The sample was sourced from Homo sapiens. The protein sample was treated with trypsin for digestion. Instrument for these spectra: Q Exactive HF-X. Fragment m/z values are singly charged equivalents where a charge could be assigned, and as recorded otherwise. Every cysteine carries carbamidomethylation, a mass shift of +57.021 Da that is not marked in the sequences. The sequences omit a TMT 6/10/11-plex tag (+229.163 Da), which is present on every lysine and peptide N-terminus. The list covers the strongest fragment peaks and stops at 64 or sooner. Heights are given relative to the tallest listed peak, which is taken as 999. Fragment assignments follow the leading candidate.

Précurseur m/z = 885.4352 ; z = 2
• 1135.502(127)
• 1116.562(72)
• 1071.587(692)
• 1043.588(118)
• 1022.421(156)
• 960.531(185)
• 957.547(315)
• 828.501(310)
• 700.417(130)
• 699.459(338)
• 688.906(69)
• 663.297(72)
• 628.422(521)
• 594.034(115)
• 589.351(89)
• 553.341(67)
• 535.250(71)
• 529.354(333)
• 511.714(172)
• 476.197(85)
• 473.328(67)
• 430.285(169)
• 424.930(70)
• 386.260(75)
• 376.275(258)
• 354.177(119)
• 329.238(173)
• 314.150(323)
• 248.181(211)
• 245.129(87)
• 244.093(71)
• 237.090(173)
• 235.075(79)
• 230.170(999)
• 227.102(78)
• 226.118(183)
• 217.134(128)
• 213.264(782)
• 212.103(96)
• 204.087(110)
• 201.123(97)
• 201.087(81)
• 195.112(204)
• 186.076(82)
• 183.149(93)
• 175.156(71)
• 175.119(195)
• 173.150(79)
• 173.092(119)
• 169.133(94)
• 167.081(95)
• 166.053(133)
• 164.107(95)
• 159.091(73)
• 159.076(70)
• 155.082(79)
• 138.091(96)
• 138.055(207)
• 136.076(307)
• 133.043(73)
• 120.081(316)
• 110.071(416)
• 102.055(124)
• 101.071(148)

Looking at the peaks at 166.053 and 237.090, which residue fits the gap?
The residue matching the gap of 71.037 is alanine (A), residue mass 71.037.

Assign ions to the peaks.
  166.05 y1 +M[+15.9949]
  237.09 y2 +A
  329.24 b1 +V
  430.29 b2 +T
  529.35 b3 +V
  628.42 b4 +V
  699.46 b5 +A
  828.50 b6 +E
  957.55 b7 +E
  1071.59 b8 +N
  173.09 y2-CH4SO
  1043.59 a8
  102.06 imm E
  120.08 imm F
  230.17 whole tag

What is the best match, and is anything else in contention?
VTVVAEENPFSMAM[+15.9949], very likely